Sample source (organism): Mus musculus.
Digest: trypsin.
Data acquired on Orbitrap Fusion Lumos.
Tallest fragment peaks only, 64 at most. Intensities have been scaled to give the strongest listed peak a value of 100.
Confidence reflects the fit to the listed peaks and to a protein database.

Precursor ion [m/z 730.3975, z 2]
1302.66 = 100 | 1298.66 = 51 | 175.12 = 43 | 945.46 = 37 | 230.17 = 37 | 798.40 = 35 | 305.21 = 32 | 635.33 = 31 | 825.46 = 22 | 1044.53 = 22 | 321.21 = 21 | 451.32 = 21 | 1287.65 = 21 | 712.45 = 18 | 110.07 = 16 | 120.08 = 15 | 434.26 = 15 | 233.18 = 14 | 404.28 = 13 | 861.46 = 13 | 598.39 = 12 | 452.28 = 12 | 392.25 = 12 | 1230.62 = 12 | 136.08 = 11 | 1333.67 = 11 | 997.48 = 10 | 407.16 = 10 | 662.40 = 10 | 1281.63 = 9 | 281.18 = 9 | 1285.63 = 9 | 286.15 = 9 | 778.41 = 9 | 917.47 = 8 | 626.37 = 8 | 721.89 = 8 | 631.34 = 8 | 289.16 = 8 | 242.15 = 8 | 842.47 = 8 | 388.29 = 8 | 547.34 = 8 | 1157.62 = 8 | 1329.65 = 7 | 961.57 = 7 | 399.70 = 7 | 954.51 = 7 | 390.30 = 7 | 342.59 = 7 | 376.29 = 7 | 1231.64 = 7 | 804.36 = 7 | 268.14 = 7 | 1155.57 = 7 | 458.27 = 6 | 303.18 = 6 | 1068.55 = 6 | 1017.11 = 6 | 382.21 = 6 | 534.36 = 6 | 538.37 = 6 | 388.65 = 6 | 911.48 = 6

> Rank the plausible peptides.
[TMTpro]-SNEYFVLQR [0.99]

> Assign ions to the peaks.
  120.08 Imm-F
  136.08 Imm-Y
  175.12 y1
  286.15 y2-NH3
  303.18 y2
  305.21 whole tag
  392.25 b1
  407.16 NEY internal
  635.33 b3
  662.40 y5
  798.40 b4
  825.46 y6
  917.47 a5
  945.46 b5
  954.51 y7
  1044.53 b6
  1068.55 y8
  1157.62 b7

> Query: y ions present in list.
y1, y2, y5, y6, y7 and y8.

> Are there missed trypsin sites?
Zero missed sites.

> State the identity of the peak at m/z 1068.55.
That peak, m/z 1068.55, is y8: the last 8 residues (NEYFVLQR), charge 1+.

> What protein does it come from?
TBC1 domain family member 8B (Tbc1d8b, A3KGB4), residues 22 to 30.